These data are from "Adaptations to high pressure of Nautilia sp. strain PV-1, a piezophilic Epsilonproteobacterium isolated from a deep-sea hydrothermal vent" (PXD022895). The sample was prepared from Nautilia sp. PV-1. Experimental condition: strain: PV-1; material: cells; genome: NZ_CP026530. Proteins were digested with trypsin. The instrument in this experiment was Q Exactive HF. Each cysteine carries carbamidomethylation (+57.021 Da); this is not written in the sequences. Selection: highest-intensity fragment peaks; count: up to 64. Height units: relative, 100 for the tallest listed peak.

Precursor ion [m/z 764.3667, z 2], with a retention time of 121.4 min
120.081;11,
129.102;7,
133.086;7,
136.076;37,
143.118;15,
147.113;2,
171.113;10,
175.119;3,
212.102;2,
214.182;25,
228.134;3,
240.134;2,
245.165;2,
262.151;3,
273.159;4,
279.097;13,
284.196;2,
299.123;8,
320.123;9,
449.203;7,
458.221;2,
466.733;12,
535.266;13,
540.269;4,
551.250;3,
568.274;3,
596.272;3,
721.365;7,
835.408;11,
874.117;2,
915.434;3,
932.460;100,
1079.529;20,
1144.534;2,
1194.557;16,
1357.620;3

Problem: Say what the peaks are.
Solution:
m/z 175.119: y1
m/z 262.151: y2
m/z 535.266: y4
m/z 721.365: y6
m/z 835.408: y7
m/z 932.460: y8
m/z 466.733: y8++
m/z 1079.529: y9
m/z 540.269: y9++
m/z 1194.557: y10
m/z 1357.620: y11
m/z 171.113: b2
m/z 449.203: b4
m/z 596.272: b5
m/z 915.434: y8-NH3
m/z 458.221: y8-NH3++
m/z 143.118: a2
m/z 568.274: a5
m/z 212.102: int. PN
m/z 279.097: int. YD
m/z 120.081: immonium F
m/z 136.076: immonium Y

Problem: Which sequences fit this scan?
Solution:
* GLYDFPNSVCISR, 0.99

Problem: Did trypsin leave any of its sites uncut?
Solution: No missed sites.

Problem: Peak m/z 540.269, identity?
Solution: The signal at m/z 540.269 corresponds to y9++, namely the last 9 residues (FPNSVCISR), charge 2+.

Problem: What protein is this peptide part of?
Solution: Methionine aminopeptidase (map, B9L6L3, Nautilia profundicola), residues 60 to 72.